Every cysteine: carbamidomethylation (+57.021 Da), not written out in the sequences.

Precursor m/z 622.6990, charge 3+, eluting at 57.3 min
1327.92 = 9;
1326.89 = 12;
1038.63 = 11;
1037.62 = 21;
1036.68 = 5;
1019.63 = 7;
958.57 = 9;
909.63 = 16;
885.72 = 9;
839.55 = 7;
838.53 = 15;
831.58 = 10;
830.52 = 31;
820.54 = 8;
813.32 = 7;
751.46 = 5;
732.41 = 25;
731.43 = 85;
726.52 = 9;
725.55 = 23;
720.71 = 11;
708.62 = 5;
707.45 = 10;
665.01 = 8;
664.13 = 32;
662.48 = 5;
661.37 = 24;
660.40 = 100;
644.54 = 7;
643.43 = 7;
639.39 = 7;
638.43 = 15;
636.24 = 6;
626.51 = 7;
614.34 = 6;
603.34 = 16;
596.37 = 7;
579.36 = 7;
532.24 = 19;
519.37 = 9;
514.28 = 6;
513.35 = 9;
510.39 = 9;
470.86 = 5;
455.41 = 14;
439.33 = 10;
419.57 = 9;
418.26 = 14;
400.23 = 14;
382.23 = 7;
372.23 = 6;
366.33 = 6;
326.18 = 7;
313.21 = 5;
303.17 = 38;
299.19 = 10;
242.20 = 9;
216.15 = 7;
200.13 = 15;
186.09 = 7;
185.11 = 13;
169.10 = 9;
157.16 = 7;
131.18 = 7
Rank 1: LQNALPASSVSTALPIRK
Assignment confidence: highly likely, 95%
Could also be: n/a
Modifications: none | Matched intensity: 16% | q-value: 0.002 | Protein match: Uncharacterized protein (TGME49_269290, S8GIN8) | Protein's organism: Toxoplasma gondii | Precursor neutral mass: 1865.075 Da
Marked peaks: 242.20 [b2], 303.17 [y2], 513.35 [y4], 626.51 [y5], 664.13 [y13++], 720.71 [y14++], 813.32 [y16++], 885.72 [y8], 1326.89 [y13], 1327.92 [y13 M+1]

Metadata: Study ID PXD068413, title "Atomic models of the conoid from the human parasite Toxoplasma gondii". The sample was taken from Toxoplasma gondii. Proteolysis: trypsin. Instrument used: Orbitrap Eclipse. Fragments were measured at unit resolution, so match them within 0.5 m/z.